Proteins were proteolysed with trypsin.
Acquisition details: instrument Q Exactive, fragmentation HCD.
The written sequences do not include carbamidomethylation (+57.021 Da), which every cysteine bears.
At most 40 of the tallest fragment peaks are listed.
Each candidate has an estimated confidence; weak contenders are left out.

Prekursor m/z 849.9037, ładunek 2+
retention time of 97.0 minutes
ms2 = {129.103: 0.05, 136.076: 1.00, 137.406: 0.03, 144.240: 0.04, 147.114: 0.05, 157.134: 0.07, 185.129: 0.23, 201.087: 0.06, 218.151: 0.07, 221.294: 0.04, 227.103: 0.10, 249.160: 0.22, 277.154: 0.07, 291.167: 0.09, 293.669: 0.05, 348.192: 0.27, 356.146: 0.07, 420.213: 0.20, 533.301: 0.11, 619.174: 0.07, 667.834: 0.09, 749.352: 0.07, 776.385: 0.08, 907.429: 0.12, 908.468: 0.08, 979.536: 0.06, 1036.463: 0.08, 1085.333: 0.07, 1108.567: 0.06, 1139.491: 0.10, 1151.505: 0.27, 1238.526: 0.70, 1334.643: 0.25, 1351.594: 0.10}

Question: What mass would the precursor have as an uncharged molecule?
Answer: 1697.793 Da = 2 × (m/z − 1.00728).

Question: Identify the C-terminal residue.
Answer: K, lysine.

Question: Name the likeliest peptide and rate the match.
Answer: LAYLSDEMNEIESGK - 99%

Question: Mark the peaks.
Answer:
| m/z | ion |
|---|---|
| 136.08 | immonium Y |
| 1238.53 | y11 |
| 348.19 | b3 |
| 1151.51 | y10 |
| 185.13 | b2 |
| 249.16 | int(YL-CO) |
| 420.21 | y4 |
| 907.43 | y8 |
| 533.30 | y5 |
| 1351.59 | y12 |
| 291.17 | y3 |
| 1036.46 | y9 |
| 776.39 | y7 |
| 277.15 | int(YL) |
| 157.13 | a2 |
| 147.11 | y1 |
| 129.10 | y1-H2O |

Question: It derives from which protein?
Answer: Exosome complex exonuclease RRP44 (Dis3, Q9CSH3), residues 211 to 225.